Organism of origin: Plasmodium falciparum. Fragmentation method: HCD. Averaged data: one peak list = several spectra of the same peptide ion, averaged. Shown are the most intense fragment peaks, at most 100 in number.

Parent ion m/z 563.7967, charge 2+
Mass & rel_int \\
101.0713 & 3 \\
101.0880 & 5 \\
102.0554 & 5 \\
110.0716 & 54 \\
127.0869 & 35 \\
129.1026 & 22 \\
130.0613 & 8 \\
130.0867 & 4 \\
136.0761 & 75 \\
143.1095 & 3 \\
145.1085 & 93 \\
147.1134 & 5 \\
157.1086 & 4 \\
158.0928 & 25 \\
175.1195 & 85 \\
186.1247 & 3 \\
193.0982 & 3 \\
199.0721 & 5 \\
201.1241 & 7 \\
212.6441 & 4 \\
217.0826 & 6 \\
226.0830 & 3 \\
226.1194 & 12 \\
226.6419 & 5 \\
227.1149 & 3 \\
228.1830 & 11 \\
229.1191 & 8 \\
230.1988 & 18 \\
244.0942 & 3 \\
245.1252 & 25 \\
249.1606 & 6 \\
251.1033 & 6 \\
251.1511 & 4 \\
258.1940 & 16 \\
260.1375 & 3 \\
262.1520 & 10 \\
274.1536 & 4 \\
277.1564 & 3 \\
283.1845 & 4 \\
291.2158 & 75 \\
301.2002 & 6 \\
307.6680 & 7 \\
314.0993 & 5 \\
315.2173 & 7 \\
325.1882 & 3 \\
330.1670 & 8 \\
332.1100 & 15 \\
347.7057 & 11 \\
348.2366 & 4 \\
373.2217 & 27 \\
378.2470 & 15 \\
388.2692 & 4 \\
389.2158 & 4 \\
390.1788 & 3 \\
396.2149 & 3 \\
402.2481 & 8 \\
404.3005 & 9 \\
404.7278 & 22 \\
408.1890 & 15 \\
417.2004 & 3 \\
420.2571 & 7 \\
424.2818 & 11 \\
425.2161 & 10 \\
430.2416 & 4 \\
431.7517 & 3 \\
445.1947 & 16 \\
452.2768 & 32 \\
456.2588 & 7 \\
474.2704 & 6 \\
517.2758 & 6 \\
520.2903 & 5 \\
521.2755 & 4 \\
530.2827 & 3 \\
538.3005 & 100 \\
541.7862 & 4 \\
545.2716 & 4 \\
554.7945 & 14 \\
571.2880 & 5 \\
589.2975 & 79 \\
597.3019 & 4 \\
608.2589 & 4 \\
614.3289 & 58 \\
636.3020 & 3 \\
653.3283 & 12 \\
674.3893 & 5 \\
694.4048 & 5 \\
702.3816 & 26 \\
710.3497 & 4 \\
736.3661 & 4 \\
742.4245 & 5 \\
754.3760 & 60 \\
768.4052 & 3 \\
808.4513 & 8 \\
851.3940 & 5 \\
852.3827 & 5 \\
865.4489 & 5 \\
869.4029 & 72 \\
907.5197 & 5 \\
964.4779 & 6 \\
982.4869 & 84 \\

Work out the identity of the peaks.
[(175.1195, "y1"), (262.1520, "y2"), (425.2161, "y3"), (538.3005, "y4"), (653.3283, "y5"), (754.3760, "y6"), (869.4029, "y7"), (258.1940, "b1"), (373.2217, "b2"), (474.2704, "b3"), (589.2975, "b4"), (702.3816, "b5"), (865.4489, "b6"), (157.1086, "y1-H2O"), (158.0928, "y1-NH3"), (245.1252, "y2-NH3"), (408.1890, "y3-NH3"), (520.2903, "y4-H2O"), (521.2755, "y4-NH3"), (636.3020, "y5-NH3"), (736.3661, "y6-H2O"), (851.3940, "y7-H2O"), (852.3827, "y7-NH3"), (456.2588, "b3-H2O"), (571.2880, "b4-H2O"), (230.1988, "a1"), (674.3893, "a5"), (554.7945, "precursor-H2O++"), (199.0721, "DT-H2O internal"), (201.1241, "DL-CO internal"), (217.0826, "DT internal"), (229.1191, "DL internal"), (249.1606, "LY-CO internal"), (251.1033, "YS internal"), (277.1564, "LY internal"), (314.0993, "DTD-H2O internal"), (330.1670, "TDL internal"), (332.1100, "DTD internal"), (445.1947, "DTDL internal"), (136.0761, "imm(Y)"), (145.1085, "whole tag")]

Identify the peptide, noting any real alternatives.
(+144.10)-IDTDLYSR (near certain, 99%)

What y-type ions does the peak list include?
y1, y2, y3, y4, y5, y6 and y7.

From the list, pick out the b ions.
b1, b2, b3, b4, b5 and b6.

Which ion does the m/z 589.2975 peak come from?
mz=589.2975; ion=b4; description=the first 4 residues (IDTD), charge 1+